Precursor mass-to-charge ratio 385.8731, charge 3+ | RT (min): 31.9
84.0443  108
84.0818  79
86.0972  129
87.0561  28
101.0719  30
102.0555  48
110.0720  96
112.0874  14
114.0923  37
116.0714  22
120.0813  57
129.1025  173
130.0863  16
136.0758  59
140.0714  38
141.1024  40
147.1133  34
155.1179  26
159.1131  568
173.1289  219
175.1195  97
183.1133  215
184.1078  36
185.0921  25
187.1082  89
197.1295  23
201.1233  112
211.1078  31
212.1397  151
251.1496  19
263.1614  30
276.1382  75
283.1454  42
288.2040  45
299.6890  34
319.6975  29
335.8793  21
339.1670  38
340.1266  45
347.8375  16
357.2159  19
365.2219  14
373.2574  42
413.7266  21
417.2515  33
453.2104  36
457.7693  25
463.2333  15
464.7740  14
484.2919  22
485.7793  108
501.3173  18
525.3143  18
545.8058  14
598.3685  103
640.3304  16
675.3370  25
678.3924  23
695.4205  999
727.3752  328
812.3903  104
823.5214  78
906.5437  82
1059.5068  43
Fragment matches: 147.1133 (y1 +K) | 525.3143 (y4 +HIQ) | 263.1614 (y4++) | 727.3752 (y6 +SD) | 413.7266 (y7++ +V) | 129.1025 (y1-H2O) | 130.0863 (y1-NH3) | 211.1078 (b2-H2O) | 102.0555 (a1) | 201.1233 (a2) | 84.0443 (imm(E-H2O)) | 84.0818 (imm(K-NH3)) | 86.0972 (imm(L/I)) | 101.0719 (imm(Q)) | 110.0720 (imm(H))
Candidate sequences:
- EVTVSDHIQK [secure]
Formula: C49H82N14O18
Calculated monoisotopic mass: 1154.5932 Da
Error: +3.7 ppm
Cleavages seen: 4 of 9
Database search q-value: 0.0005
Protein: Coatomer subunit gamma-2 (COPG2, Q9UBF2)
Species: Homo sapiens

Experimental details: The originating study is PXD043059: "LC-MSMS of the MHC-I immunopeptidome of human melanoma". Derived from Homo sapiens. Sample details: extract: MHC class I immunoprecipitated peptides. Peptides analyzed as is, no protease digest. MS/MS acquired on orbitrap.